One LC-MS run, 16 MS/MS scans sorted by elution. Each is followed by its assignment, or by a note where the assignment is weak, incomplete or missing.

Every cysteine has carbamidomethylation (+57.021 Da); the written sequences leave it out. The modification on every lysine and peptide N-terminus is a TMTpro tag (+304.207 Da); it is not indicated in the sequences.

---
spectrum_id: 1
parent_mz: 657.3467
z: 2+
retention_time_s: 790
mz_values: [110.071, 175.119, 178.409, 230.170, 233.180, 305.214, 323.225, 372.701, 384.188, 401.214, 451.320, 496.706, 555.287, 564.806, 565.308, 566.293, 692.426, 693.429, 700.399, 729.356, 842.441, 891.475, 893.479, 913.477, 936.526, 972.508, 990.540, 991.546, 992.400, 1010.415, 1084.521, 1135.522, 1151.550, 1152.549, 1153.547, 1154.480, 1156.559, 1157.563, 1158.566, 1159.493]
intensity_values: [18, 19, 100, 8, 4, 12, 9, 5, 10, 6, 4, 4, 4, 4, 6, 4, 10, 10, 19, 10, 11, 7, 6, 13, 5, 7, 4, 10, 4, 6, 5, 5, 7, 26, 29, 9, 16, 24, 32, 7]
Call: TCYIAPER
Confidence in the match: 90%
Elemental formula: C51[13C]7H93N13[15N]2O17S
Error: +1.4 ppm
Share of listed intensity explained: 17%
Cleavages seen: 5 of 7
Protein's organism: Homo sapiens
Fragment matches: 175.119 [y1] | 305.214 [cleaved tag] | 384.188 [y3-NH3] | 401.214 [y3] | 566.293 [b2] | 729.356 [b3] | 842.441 [b4] | 913.477 [b5]

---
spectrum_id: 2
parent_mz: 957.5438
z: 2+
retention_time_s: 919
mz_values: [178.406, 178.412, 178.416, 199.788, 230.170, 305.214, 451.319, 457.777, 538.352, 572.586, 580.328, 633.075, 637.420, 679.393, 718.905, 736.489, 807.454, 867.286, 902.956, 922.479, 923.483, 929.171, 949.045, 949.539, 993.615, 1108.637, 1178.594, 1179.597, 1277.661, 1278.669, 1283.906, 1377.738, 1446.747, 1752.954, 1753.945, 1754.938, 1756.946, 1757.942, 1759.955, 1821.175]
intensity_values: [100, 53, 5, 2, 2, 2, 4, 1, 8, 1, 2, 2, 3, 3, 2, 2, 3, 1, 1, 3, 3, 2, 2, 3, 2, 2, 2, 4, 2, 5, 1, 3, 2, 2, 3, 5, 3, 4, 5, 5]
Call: SSTVQDQQVVSK
Confidence in the match: 90%
Elemental formula: C69[13C]14H142N18[15N]4O28
Error: +0.8 ppm
Share of listed intensity explained: 15%
Cleavages seen: 8 of 11
Protein's organism: Homo sapiens
Fragment matches: 305.214 [cleaved tag] | 451.319 [y1] | 538.352 [y2] | 580.328 [b3] | 637.420 [y3] | 679.393 [b4] | 736.489 [y4] | 807.454 [b5] | 922.479 [b6] | 923.483 [b6 13C] | 1178.594 [b8] | 1277.661 [b9] | 1446.747 [b11-NH3]

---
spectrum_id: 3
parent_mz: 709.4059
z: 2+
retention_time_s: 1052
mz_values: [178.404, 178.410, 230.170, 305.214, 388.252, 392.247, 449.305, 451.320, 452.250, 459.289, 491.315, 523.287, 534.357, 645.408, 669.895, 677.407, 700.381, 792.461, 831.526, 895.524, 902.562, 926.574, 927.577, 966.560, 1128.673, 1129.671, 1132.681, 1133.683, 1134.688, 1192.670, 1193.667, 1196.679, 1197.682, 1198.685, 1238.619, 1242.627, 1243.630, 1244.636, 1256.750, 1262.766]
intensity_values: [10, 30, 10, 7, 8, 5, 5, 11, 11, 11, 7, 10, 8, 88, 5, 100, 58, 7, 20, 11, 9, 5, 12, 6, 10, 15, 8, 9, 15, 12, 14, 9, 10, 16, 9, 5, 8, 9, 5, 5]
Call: M[Oxidation]APSIM[Oxidation]K
Confidence in the match: 90%
Elemental formula: C49[13C]14H110N10[15N]4O17S2
Error: +0.5 ppm
Share of listed intensity explained: 33%
Cleavages seen: 3 of 6
Protein's organism: Homo sapiens
Fragment matches: 305.214 [cleaved tag] | 451.320 [y1] | 452.250 [b1] | 459.289 [b2-CH4SO] | 523.287 [b2] | 534.357 [y2-CH4SO] | 677.407 [precursor-CH4SO++] | 831.526 [y5-CH4SO] | 895.524 [y5] | 902.562 [y6-CH4SO] | 966.560 [y6]

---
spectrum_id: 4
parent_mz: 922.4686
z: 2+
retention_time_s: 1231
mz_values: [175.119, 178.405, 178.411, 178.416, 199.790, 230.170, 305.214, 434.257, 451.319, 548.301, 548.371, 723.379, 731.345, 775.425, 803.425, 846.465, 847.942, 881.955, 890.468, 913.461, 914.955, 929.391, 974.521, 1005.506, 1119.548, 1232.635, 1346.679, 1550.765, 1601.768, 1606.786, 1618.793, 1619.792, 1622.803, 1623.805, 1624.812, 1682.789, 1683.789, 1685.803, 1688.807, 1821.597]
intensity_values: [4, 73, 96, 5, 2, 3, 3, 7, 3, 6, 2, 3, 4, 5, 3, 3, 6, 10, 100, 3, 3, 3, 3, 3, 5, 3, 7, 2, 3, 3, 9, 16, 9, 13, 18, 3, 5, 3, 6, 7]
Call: ENLNAQM[Oxidation]SSVFQR
Confidence in the match: 90%
Elemental formula: C71[13C]7H127N21[15N]2O26S
Error: +0.4 ppm
Share of listed intensity explained: 33%
Cleavages seen: 7 of 12
Protein's organism: Homo sapiens
Fragment matches: 175.119 [y1] | 305.214 [cleaved tag] | 434.257 [b1] | 548.301 [b2] | 723.379 [y6] | 775.425 [b4] | 846.465 [b5] | 890.468 [precursor-CH4SO++] | 913.461 [precursor-H2O++] | 974.521 [b6] | 1005.506 [y9-CH4SO] | 1119.548 [y10-CH4SO] | 1232.635 [y11-CH4SO] | 1346.679 [y12-CH4SO]

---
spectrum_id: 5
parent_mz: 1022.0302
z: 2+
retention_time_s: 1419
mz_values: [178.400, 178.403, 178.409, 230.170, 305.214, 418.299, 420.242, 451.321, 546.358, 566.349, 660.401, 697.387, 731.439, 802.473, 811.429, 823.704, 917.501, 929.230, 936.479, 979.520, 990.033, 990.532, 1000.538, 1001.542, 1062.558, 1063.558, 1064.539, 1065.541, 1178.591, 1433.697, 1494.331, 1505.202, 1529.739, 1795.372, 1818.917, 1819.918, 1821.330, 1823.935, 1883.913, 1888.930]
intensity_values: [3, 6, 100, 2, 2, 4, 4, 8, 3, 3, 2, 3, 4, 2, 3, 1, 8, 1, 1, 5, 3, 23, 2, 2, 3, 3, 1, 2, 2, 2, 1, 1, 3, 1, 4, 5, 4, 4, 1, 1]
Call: LQNAADM[Oxidation]PANMDK
Confidence in the match: 99%
Elemental formula: C73[13C]14H145N19[15N]4O28S2
Error: +1.8 ppm
Share of listed intensity explained: 26%
Cleavages seen: 11 of 12
Protein's organism: Homo sapiens
Fragment matches: 305.214 [cleaved tag] | 418.299 [b1] | 451.321 [y1] | 546.358 [b2] | 566.349 [y2] | 660.401 [b3] | 697.387 [y3] | 731.439 [b4] | 802.473 [b5] | 811.429 [y4] | 917.501 [b6] | 979.520 [y6] | 990.033 [precursor-CH4SO++] | 1000.538 [b7-CH4SO] | 1001.542 [b7-CH4SO 13C] | 1062.558 [y7-CH4SO] | 1063.558 [y7-CH4SO 13C] | 1064.539 [b7] | 1433.697 [y11-CH4SO]

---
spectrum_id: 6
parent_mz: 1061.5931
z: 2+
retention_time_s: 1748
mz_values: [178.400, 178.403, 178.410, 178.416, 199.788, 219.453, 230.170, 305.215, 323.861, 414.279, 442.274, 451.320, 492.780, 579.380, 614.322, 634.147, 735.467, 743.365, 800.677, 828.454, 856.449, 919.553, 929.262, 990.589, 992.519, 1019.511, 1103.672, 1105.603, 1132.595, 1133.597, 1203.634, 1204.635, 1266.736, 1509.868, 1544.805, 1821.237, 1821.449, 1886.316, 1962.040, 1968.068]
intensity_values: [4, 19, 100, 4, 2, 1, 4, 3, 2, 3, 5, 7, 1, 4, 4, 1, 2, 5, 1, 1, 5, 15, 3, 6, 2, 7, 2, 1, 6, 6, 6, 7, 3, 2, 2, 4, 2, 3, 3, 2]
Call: HGDEIYIAPSGVQK
Confidence in the match: 99%
Elemental formula: C83[13C]14H154N20[15N]4O28
Error: +0.0 ppm
Share of listed intensity explained: 37%
Cleavages seen: 10 of 13
Protein's organism: Homo sapiens
Fragment matches: 305.215 [cleaved tag] | 414.279 [a1] | 442.274 [b1] | 451.320 [y1] | 579.380 [y2] | 614.322 [b3] | 735.467 [y4] | 743.365 [b4] | 828.454 [a5] | 856.449 [b5] | 919.553 [y6] | 990.589 [y7] | 1019.511 [b6] | 1103.672 [y8] | 1132.595 [b7] | 1133.597 [b7 13C] | 1203.634 [b8] | 1204.635 [b8 13C] | 1266.736 [y9]

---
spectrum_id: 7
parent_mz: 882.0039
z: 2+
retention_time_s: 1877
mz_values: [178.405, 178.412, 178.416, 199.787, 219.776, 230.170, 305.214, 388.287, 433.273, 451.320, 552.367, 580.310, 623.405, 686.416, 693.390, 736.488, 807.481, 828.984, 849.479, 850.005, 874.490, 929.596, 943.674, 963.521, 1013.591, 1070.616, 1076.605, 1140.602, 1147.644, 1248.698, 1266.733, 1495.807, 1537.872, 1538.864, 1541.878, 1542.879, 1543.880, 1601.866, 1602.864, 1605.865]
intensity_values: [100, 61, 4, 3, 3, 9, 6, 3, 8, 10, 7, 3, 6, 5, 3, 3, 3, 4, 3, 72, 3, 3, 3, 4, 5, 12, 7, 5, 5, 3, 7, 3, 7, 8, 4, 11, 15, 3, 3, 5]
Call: QM[Oxidation]IGYNLATK
Confidence in the match: 90%
Elemental formula: C66[13C]14H133N15[15N]4O22S
Error: -0.7 ppm
Share of listed intensity explained: 41%
Cleavages seen: 8 of 9
Protein's organism: Homo sapiens
Fragment matches: 305.214 [cleaved tag] | 433.273 [b1] | 451.320 [y1] | 552.367 [y2] | 580.310 [b2] | 623.405 [y3] | 686.416 [b4-CH4SO] | 693.390 [b3] | 736.488 [y4] | 849.479 [b5-CH4SO] | 850.005 [precursor-CH4SO++] | 963.521 [b6-CH4SO] | 1013.591 [y6] | 1070.616 [y7] | 1076.605 [b7-CH4SO] | 1140.602 [b7] | 1147.644 [b8-CH4SO] | 1248.698 [b9-CH4SO] | 1266.733 [y9-CH4SO]

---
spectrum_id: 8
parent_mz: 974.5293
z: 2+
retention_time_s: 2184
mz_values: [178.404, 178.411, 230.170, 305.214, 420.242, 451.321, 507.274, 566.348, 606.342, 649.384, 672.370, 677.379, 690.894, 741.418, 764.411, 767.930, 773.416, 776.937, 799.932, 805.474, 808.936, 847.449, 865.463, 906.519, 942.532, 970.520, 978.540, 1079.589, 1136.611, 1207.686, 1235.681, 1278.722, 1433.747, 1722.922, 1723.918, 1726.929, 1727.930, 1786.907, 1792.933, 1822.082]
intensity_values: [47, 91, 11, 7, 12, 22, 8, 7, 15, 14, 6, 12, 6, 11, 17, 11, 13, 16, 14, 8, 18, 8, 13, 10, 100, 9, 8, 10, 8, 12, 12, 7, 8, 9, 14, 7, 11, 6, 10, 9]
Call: DSVASTITGVM[Oxidation]DK
Confidence in the match: 99%
Elemental formula: C70[13C]14H144N16[15N]4O29S
Error: -2.0 ppm
Share of listed intensity explained: 51%
Cleavages seen: 12 of 12
Protein's organism: Homo sapiens
Fragment matches: 305.214 [cleaved tag] | 420.242 [b1] | 451.321 [y1] | 507.274 [b2] | 566.348 [y2] | 606.342 [b3] | 649.384 [a4] | 677.379 [b4] | 764.411 [b5] | 805.474 [y5-CH4SO] | 847.449 [b6-H2O] | 865.463 [b6] | 906.519 [y6-CH4SO] | 942.532 [precursor-CH4SO++] | 970.520 [y6] | 978.540 [b7] | 1079.589 [b8] | 1136.611 [b9] | 1207.686 [a10] | 1235.681 [b10] | 1278.722 [y10-CH4SO] | 1433.747 [b12-CH4SO]

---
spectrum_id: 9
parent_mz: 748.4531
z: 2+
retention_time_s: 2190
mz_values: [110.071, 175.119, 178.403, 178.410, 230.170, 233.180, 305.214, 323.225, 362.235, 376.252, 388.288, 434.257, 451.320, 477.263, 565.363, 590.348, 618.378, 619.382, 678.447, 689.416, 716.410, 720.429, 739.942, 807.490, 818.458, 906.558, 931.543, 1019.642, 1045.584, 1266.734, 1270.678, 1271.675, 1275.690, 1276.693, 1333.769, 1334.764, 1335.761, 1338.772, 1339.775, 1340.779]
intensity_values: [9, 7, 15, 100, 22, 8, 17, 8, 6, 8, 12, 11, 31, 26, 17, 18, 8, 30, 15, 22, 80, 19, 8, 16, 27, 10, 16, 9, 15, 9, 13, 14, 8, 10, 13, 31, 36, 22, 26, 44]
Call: GDIVELNK
Confidence in the match: 99%
Elemental formula: C54[13C]14H116N12[15N]4O20
Error: +0.9 ppm
Share of listed intensity explained: 31%
Cleavages seen: 7 of 7
Protein's organism: Homo sapiens
Fragment matches: 305.214 [cleaved tag] | 362.235 [b1] | 451.320 [y1] | 477.263 [b2] | 565.363 [y2] | 590.348 [b3] | 678.447 [y3] | 689.416 [b4] | 739.942 [precursor-NH3++] | 807.490 [y4] | 818.458 [b5] | 906.558 [y5] | 931.543 [b6] | 1019.642 [y6] | 1045.584 [b7]

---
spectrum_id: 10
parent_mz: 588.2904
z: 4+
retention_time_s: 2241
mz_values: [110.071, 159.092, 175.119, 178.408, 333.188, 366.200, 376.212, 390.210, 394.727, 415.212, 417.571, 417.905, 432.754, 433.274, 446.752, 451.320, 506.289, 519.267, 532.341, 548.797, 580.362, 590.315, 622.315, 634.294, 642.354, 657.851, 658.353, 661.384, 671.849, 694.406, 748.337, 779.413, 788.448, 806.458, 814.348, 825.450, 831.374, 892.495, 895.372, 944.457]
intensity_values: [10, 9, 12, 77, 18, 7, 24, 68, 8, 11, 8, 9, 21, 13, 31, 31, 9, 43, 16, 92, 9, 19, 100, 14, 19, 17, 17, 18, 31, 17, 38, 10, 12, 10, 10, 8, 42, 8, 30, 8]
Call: AHEHIFGM[Oxidation]VLM[Oxidation]NDWSAR
Confidence in the match: 99%
Elemental formula: C97[13C]7H157N27[15N]2O29S2
Error: +0.3 ppm
Share of listed intensity explained: 63%
Cleavages seen: 12 of 16
Protein's organism: Homo sapiens
Fragment matches: 110.071 [imm(H)] | 159.092 [imm(W)] | 175.119 [y1] | 333.188 [y3] | 366.200 [b7+++] | 390.210 [b4++] | 415.212 [b8+++] | 446.752 [b5++] | 519.267 [y4] | 548.797 [b7++] | 622.315 [b8++] | 634.294 [y5] | 642.354 [b3] | 671.849 [b9++] | 748.337 [y6] | 779.413 [b4] | 831.374 [y7-CH4SO] | 892.495 [b5] | 895.372 [y7] | 944.457 [y8-CH4SO]

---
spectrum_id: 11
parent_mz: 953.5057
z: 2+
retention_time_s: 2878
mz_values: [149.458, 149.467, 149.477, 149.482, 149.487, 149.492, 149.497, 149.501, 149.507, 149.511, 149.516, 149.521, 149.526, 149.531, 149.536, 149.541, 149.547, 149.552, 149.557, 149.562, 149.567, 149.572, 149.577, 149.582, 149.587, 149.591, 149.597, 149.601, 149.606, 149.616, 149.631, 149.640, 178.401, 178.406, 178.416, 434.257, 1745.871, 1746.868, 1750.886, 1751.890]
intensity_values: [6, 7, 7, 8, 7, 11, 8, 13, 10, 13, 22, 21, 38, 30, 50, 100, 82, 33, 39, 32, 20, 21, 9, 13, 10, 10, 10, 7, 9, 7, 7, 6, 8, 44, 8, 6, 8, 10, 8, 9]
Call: EIGVGCDLLPSQTGR
Confidence in the match: 60%
Fragment matches: 434.257 [b1]

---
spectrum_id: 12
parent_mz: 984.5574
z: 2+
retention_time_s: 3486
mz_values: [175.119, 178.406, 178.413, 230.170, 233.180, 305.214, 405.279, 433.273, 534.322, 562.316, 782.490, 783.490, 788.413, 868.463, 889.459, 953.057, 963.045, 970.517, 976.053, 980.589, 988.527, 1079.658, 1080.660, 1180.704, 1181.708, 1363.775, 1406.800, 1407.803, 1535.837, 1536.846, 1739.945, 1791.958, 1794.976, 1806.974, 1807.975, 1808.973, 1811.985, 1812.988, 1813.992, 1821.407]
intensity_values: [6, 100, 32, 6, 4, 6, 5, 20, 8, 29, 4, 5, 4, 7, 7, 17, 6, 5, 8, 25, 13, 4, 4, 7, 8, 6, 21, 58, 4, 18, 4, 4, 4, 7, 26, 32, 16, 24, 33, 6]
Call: QEPETVPTPALLNVR
Confidence in the match: 99%
Elemental formula: C81[13C]7H147N21[15N]2O27
Error: -0.5 ppm
Share of listed intensity explained: 31%
Cleavages seen: 7 of 14
Protein's organism: Homo sapiens
Fragment matches: 175.119 [y1] | 305.214 [cleaved tag] | 405.279 [a1] | 433.273 [b1] | 534.322 [a2] | 562.316 [b2] | 782.490 [y7] | 788.413 [b4] | 889.459 [b5] | 970.517 [b6-H2O] | 976.053 [precursor-NH3++] | 980.589 [y9] | 988.527 [b6] | 1079.658 [y10] | 1080.660 [y10 13C] | 1180.704 [y11] | 1181.708 [y11 13C] | 1406.800 [y13] | 1535.837 [y14]

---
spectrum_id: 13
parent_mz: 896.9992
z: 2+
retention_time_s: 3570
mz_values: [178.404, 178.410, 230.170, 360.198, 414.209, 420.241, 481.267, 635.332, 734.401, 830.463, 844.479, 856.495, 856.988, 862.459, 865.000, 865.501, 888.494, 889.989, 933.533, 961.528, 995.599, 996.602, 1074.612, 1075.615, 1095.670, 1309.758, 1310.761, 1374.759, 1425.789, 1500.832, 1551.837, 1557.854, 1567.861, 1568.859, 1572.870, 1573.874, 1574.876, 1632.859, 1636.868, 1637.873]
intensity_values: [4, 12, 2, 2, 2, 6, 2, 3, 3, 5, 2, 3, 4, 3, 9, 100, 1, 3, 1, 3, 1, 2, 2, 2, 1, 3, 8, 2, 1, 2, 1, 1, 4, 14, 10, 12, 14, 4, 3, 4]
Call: DTNVQVLM[Oxidation]VLGAGR
Confidence in the match: 90%
Elemental formula: C70[13C]7H134N20[15N]2O24S
Error: +0.0 ppm
Share of listed intensity explained: 14%
Cleavages seen: 7 of 13
Protein's organism: Homo sapiens
Fragment matches: 360.198 [y4] | 420.241 [b1] | 635.332 [b3] | 734.401 [b4] | 862.459 [b5] | 865.000 [precursor-CH4SO++] | 888.494 [precursor-NH3++] | 933.533 [a6] | 961.528 [b6] | 995.599 [y10-CH4SO] | 1074.612 [b7] | 1309.758 [y13-CH4SO]

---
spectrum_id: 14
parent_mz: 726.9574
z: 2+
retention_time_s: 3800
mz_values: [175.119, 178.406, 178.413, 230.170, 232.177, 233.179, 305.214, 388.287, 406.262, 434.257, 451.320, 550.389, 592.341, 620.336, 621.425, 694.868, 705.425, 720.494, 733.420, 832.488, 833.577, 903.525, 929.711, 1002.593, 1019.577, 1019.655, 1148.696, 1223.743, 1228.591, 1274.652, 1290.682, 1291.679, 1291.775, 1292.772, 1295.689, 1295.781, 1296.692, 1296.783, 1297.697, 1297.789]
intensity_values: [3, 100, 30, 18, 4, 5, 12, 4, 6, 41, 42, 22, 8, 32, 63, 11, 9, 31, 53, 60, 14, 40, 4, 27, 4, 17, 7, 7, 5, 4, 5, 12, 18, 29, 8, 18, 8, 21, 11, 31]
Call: EWLVAVK
Confidence in the match: 99%
Elemental formula: C57[13C]14H115N11[15N]4O16
Error: +0.4 ppm
Share of listed intensity explained: 56%
Cleavages seen: 6 of 6
Protein's organism: Homo sapiens
Fragment matches: 305.214 [cleaved tag] | 406.262 [a1] | 434.257 [b1] | 451.320 [y1] | 550.389 [y2] | 592.341 [a2] | 620.336 [b2] | 621.425 [y3] | 705.425 [a3] | 720.494 [y4] | 733.420 [b3] | 832.488 [b4] | 833.577 [y5] | 903.525 [b5] | 1002.593 [b6] | 1019.655 [y6]

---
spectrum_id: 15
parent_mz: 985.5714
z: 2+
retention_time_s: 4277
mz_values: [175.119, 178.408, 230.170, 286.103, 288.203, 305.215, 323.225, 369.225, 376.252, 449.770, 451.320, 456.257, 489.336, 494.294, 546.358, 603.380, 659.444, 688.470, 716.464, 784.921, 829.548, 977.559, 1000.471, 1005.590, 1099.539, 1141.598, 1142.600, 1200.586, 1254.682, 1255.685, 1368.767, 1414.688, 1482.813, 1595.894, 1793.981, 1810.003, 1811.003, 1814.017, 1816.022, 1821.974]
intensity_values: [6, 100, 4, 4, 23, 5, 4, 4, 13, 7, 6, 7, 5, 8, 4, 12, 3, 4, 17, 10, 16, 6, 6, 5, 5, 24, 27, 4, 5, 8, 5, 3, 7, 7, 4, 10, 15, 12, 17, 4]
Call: ALNLLPANTQINDIR
Confidence in the match: 99%
Elemental formula: C80[13C]7H149N23[15N]2O26
Error: +0.1 ppm
Share of listed intensity explained: 36%
Cleavages seen: 7 of 14
Protein's organism: Homo sapiens
Fragment matches: 175.119 [y1] | 288.203 [y2] | 305.215 [cleaved tag] | 376.252 [b1] | 489.336 [b2] | 603.380 [b3] | 688.470 [a4] | 716.464 [b4] | 829.548 [b5] | 1141.598 [y10] | 1142.600 [y10 13C] | 1254.682 [y11]

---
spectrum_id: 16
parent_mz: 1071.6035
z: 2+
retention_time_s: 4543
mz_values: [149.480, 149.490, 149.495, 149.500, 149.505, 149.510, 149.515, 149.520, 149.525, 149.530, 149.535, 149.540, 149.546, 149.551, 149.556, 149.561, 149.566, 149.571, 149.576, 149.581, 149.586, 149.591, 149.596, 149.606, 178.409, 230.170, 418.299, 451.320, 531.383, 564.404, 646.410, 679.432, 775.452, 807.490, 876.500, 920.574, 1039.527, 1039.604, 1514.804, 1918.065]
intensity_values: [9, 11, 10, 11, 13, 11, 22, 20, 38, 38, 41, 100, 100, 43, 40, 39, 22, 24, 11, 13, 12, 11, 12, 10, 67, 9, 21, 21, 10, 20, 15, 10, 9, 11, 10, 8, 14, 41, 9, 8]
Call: IIDETM[Oxidation]AQLQDLK
Confidence in the match: 90%
Elemental formula: C81[13C]14H162N18[15N]4O30S
Error: +1.2 ppm
Share of listed intensity explained: 20%
Cleavages seen: 10 of 12
Protein's organism: Homo sapiens
Fragment matches: 418.299 [b1] | 451.320 [y1] | 531.383 [b2] | 564.404 [y2] | 646.410 [b3] | 679.432 [y3] | 775.452 [b4] | 807.490 [y4] | 876.500 [b5] | 920.574 [y5] | 1039.604 [precursor-CH4SO++] | 1514.804 [b11-CH4SO]

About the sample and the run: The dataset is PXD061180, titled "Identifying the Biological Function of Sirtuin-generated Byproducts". Sample species: Homo sapiens. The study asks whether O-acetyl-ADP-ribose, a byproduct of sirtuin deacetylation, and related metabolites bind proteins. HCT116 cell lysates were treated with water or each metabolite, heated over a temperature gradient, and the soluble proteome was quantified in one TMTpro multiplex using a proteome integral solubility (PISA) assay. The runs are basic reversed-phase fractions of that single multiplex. Sample conditions: strain: HCT116; material: cell lysate; extract: soluble fraction after 48-58 °C heat gradient; multiplexed treatments: water control, O-acetyl-ADP-ribose, ADP-ribose, nicotinamide, NAD, AMP (1 mM each). Protease: trypsin. Instrument = Orbitrap Fusion Lumos; fragmentation = HCD.